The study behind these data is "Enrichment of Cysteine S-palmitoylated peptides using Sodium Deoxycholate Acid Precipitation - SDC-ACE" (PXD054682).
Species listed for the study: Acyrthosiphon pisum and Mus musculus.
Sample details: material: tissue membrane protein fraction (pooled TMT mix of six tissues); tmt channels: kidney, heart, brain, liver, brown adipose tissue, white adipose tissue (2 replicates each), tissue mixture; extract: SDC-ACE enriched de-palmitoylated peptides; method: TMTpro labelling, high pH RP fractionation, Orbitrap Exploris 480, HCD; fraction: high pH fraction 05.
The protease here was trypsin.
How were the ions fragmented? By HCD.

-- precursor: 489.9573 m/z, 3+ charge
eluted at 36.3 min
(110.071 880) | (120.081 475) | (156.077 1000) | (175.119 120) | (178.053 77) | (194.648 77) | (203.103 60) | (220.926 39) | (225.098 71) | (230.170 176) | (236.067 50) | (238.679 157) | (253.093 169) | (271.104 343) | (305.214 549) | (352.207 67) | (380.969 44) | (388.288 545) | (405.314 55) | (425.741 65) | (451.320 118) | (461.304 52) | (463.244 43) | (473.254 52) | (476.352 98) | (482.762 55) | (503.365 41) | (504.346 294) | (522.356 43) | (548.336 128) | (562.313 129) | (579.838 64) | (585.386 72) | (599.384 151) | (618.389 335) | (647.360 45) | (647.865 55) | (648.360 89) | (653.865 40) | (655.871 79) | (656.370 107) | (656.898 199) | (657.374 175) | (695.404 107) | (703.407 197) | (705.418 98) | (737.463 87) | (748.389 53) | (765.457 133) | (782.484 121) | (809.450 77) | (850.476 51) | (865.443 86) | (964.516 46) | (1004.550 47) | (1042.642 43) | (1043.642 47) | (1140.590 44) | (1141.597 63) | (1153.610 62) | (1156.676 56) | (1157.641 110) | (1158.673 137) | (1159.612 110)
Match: K[+304.2071]ANFK[+304.2071]DH, probability 0.75
Neutral mass: 1466.850 Da
Annotated peaks:
110.071 immonium H
120.081 immonium F
156.077 y1
253.093 y2-H2O
271.104 y2
305.214 tag ion
352.207 y3^2
405.314 a1
425.741 y4^2
476.352 a2
482.762 y5^2
504.346 b2
548.336 int(K[+304.2071]D)
599.384 b5^2
618.389 b3
656.898 b6^2
695.404 int(FK[+304.2071]D)
703.407 y3
737.463 a4
765.457 b4
809.450 int(NFK[+304.2071]D)
850.476 y4
964.516 y5